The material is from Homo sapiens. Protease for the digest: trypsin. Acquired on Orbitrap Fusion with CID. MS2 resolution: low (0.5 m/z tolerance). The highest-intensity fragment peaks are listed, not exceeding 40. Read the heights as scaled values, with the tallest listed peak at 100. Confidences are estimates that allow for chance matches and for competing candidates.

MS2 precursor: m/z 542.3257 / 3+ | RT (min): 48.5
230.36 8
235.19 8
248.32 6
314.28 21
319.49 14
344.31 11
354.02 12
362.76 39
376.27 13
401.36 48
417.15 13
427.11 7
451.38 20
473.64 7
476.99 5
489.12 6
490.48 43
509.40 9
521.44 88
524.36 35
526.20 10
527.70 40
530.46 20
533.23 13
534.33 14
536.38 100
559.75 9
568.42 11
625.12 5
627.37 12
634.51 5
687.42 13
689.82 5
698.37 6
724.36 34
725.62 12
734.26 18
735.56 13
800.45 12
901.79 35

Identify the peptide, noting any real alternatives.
{"(tmt)-MGVK(ac)LTPHNK(tmt)": 0.99}

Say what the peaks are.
{"314.28": "y3++", "344.31": "b4++", "362.76": "y4++", "376.27": "y1", "451.38": "b6++", "490.48": "y2", "536.38": "parent-H2O+++", "568.42": "b8++", "627.37": "y3", "687.42": "b4", "724.36": "y4", "800.45": "b5"}

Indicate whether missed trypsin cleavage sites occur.
None were missed.

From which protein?
Pyrroline-5-carboxylate reductase 1, mitochondrial (PYCR1, P32322), residues 48 to 57.

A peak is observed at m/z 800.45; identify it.
The identity of the m/z 800.45 peak is b5: the first 5 residues (MGVKL), charge 1+.